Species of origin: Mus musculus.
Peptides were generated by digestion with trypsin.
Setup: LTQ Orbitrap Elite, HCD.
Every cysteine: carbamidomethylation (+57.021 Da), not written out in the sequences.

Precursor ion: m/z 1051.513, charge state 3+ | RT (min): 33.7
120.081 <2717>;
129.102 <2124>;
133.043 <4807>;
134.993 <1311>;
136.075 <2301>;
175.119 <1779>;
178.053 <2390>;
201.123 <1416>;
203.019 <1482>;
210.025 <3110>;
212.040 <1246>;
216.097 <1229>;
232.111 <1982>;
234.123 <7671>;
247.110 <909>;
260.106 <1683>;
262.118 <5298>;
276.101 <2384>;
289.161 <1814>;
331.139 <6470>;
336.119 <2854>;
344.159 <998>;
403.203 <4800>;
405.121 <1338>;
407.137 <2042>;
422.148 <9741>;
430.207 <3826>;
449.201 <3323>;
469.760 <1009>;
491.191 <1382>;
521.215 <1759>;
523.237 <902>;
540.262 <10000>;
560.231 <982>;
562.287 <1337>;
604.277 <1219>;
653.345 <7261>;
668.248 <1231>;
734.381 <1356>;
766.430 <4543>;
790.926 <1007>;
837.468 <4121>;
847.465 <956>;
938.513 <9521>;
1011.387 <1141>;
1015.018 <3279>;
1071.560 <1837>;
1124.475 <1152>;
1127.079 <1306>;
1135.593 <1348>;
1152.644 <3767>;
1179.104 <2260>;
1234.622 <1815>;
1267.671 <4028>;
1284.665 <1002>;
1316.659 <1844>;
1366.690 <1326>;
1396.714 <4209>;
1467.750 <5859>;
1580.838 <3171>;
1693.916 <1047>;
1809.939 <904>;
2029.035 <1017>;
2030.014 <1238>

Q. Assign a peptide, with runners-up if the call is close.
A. NFCVM(+15.99)QSQIGYDILAEDTITALLHNNR 99%

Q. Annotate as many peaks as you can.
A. 540.262 [y4]; 422.148 [b3]; 938.513 [y8]; 234.123 [a2]; 653.345 [y5]; 1467.750 [y13]; 262.118 [b2]; 133.043 [imm(C(cam))]; 403.203 [y3]; 766.430 [y6]; 1396.714 [y12]; 837.468 [y7]; 1267.671 [y11]; 1152.644 [y10]; 449.201 [int IGYD]; 1015.018 [y18++]; 1580.838 [y14]; 336.119 [int GYD]; 120.081 [imm(F)]; 276.101 [int M(+15.99)Q]; 136.075 [imm(Y)]; 1179.104 [y21++]; 232.111 [int CV-CO]; 1316.659 [y23++]; 1071.560 [y19++]; 1234.622 [y22-NH3++]; 289.161 [y2]; 175.119 [y1]; 521.215 [b4]; 260.106 [int CV]; 491.191 [int M(+15.99)QSQ]; 734.381 [y13++]; 1135.593 [y20++]; 405.121 [b3-NH3]; 1127.079 [y20-NH3++]; 668.248 [b5]; 216.097 [int QS]; 1124.475 [b9]; 1693.916 [y15]; 2029.035 [y18]; 469.760 [y8++]; 790.926 [y14++]; 847.465 [y15++]; 247.110 [int VM(+15.99)]; 523.237 [y4-NH3]

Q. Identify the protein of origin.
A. Inositol 1,4,5-trisphosphate-gated calcium channel ITPR2 (Itpr2, Q9Z329), residues 577 to 603.